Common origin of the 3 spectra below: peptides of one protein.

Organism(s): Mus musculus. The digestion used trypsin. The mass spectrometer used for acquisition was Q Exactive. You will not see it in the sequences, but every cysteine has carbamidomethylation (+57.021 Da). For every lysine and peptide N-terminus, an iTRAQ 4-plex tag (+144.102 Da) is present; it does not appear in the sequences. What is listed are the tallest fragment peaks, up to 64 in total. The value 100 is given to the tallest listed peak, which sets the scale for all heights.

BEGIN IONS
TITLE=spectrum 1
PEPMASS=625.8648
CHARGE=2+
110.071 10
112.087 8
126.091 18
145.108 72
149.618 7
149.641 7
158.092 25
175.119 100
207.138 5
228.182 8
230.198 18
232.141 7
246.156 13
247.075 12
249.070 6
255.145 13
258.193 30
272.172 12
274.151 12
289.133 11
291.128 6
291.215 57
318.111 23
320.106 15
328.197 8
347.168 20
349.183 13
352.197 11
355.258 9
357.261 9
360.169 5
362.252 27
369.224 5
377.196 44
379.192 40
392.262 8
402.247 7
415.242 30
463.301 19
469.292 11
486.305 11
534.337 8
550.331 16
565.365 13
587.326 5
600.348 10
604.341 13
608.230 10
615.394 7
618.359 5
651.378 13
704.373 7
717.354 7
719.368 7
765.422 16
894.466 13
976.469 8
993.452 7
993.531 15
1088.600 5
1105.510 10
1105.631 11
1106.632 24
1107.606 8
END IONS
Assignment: IVENTSTAK
ID confidence: 99%
What each peak is: 291.215 y1, 362.252 y2, 463.301 y3, 550.331 y4, 651.378 y5, 765.422 y6, 894.466 y7, 993.531 y8, 258.193 b1, 357.261 b2, 486.305 b3, 600.348 b4, 230.198 a1, 145.108 cleaved tag

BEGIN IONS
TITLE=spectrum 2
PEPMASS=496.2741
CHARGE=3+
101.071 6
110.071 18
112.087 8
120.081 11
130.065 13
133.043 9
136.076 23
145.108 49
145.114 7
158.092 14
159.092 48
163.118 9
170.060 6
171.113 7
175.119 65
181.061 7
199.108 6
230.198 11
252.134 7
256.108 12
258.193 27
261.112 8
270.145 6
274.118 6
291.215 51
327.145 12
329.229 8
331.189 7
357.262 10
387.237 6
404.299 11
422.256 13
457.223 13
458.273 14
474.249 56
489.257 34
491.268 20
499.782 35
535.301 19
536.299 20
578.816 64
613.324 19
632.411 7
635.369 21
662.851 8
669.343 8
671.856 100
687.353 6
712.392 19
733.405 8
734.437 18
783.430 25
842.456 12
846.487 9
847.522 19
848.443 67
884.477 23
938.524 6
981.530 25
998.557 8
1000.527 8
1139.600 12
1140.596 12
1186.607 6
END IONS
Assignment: WSAPTAVRPMAR
ID confidence: 99%
What each peak is: 175.119 y1, 474.249 y4, 998.557 y9, 499.782 y9 2+, 535.301 y10 2+, 578.816 y11 2+, 331.189 b1, 489.257 b3, 687.353 b5, 158.092 y1-NH3, 457.223 y4-NH3, 613.324 y5-NH3, 712.392 y6-NH3, 783.430 y7-NH3, 884.477 y8-NH3, 981.530 y9-NH3, 491.268 y9-NH3 2+, 1139.600 y11-NH3, 669.343 b5-H2O, 171.113 internal AV, 199.108 internal PT, 252.134 internal APT-H2O, 270.145 internal APT, 112.087 immonium R-NH3, 159.092 immonium W, 145.108 cleaved tag, 1140.596 y11-NH3 iso1

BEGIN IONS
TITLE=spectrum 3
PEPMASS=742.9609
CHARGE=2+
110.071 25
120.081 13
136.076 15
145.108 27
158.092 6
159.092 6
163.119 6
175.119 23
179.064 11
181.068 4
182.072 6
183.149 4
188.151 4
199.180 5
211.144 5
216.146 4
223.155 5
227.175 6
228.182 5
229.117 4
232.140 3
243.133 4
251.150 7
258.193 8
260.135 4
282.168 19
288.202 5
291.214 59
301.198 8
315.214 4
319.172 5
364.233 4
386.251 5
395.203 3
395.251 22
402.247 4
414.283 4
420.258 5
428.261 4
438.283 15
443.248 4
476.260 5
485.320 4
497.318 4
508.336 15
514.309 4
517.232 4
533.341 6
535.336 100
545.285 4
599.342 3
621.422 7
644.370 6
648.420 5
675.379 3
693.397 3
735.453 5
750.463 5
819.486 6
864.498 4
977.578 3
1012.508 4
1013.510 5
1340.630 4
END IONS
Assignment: HILLESIPFK
ID confidence: 99%
What each peak is: 291.214 y1, 438.283 y2, 535.336 y3, 648.420 y4, 735.453 y5, 864.498 y6, 977.578 y7, 282.168 b1, 395.251 b2, 508.336 b3, 621.422 b4, 750.463 b5, 819.486 b6-H2O, 183.149 internal IP-CO, 199.180 internal IL-CO, 211.144 internal IP, 227.175 internal IL, 243.133 internal LE, 443.248 internal LLES, 110.071 immonium H, 120.081 immonium F, 145.108 cleaved tag

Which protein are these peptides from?
A kinase (PRKA) anchor protein 14 (Akap14, Q3V0I7).

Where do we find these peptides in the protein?
IVENTSTAK (14-22), WSAPTAVRPMAR (460-471), HILLESIPFK (525-534).

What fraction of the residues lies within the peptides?
They account for 31 of the protein's 536 residues (6%).